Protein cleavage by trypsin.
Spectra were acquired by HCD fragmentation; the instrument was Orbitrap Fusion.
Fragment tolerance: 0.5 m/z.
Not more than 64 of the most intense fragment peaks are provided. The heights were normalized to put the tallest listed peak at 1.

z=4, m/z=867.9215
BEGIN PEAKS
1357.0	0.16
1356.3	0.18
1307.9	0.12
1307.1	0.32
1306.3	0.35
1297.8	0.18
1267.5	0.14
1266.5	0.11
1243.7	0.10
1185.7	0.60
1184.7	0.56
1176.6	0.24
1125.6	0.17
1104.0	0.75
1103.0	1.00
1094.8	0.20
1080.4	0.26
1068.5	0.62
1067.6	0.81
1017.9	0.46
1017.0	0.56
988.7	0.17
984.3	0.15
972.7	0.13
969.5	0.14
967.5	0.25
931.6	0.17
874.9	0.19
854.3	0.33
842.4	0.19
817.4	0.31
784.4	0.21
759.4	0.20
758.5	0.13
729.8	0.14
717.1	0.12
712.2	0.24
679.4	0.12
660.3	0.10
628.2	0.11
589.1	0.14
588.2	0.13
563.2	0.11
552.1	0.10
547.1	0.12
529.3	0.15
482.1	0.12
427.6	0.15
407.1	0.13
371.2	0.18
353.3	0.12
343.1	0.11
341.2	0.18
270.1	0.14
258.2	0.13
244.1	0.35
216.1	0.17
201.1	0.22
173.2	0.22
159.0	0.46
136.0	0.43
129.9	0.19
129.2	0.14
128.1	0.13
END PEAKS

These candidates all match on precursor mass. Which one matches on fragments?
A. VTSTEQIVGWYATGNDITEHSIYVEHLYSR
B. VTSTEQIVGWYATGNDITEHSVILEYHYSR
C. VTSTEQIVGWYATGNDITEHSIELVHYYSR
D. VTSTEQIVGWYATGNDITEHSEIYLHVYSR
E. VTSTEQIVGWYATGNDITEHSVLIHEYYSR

E.

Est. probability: 0.99
Explained peaks:
588.2	y4
854.3	y6 +HE
427.6	y6 2+
967.5	y7 +I
1080.4	y8 +L
1266.5	y10 +SV
817.4	y13 2+ +TEH
931.6	y15 2+ +DI
988.7	y16 2+ +N
1017.0	y17 2+ +G
1067.6	y18 2+ +T
712.2	y18 3+
1103.0	y19 2+ +A
1184.7	y20 2+ +Y
1306.3	y22 2+ +GW
201.1	b2 +VT
759.4	b7
969.5	b18 2+
244.1	y2-H2O
270.1	b3-H2O
371.2	b4-H2O
628.2	b6-H2O
173.2	a2
136.0	immonium Y
159.0	immonium W